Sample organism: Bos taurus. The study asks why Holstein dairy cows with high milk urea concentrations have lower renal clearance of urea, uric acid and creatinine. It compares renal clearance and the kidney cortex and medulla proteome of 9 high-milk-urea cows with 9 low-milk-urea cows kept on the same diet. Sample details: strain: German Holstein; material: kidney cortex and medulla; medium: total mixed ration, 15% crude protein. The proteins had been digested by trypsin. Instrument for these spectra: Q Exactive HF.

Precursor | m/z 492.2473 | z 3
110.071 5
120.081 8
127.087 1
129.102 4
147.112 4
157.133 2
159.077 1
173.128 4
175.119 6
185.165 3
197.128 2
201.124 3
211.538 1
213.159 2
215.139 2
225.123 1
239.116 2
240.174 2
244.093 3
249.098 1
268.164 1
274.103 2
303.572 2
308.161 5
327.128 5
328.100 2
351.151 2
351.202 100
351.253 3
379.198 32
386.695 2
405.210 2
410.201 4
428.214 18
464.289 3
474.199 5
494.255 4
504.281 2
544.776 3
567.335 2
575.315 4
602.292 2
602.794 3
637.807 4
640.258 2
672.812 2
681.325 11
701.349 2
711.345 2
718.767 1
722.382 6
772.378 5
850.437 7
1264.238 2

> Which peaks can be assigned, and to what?
681.325: y12(2+), 120.081: imm F, 850.437: y7, 722.382: y6, 175.119: y1, 110.071: imm H, 575.315: y5, 173.128: a2, 637.807: y11(2+), 494.255: y8(2+), 201.124: b2, 544.776: y9(2+), 602.794: y10(2+) 13C, 602.292: y10(2+), 504.281: y4, 672.812: y12-NH3(2+), 274.103: int(SAD), 405.210: y3

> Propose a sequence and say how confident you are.
ISADTHQFAVTER
P(correct): 0.99

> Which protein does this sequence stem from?
Endoplasmic reticulum-Golgi intermediate compartment protein (ERGIC2, Q0IIJ1), residues 263 to 275.

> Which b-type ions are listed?
b2.

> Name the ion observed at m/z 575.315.
Ion: y5. m/z: 575.315. Corresponds to the last 5 residues (AVTER), charge 1+.